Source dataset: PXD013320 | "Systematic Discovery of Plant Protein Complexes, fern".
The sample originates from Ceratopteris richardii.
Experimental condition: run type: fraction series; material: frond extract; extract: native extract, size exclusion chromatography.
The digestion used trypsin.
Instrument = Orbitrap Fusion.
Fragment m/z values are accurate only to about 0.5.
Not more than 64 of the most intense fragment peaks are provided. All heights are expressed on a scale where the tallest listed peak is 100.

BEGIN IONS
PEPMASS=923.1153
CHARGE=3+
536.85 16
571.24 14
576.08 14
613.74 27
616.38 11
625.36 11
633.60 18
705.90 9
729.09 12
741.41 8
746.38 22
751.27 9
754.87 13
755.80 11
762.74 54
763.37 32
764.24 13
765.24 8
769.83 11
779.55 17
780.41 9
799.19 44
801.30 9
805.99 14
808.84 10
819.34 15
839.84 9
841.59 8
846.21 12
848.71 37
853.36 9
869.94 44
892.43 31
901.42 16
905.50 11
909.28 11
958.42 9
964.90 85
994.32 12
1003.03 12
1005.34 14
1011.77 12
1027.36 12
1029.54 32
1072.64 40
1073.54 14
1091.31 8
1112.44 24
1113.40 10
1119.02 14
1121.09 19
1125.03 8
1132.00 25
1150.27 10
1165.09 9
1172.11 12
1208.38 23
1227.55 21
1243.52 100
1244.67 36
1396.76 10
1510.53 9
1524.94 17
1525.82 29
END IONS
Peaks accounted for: 536.85 y9 2+ | 616.38 y6-NH3 | 741.41 b6-NH3 | 746.38 y7 | 762.74 y14 2+ | 799.19 b15 2+ | 848.71 b16 2+ | 869.94 y16 2+ | 1011.77 b18 2+ | 1029.54 b9 | 1072.64 y9 | 1073.54 y9 M+1 | 1132.00 b21 2+ | 1243.52 b11 | 1244.67 b11 M+1 | 1524.94 y14
Sequence: QQEQPFDGVTIPAGQVYYIGANSER, probability 0.90
PTMs: none
Elemental formula: C122H183N33O41
Theoretical neutral mass: 2766.3249 Da
Mass error: -0.3 ppm
Explained intensity: 41%
Bond coverage: 6 of 24
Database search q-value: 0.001
Source protein: Uncharacterized protein (KP509_09G067800, A0A8T2U166)
Position in protein: 388-412
Neutral mass: 2766.324 Da
Residues the ladder does not order: Q1-V9, T10-I11, P12-Q15, I19-A21, N22-R25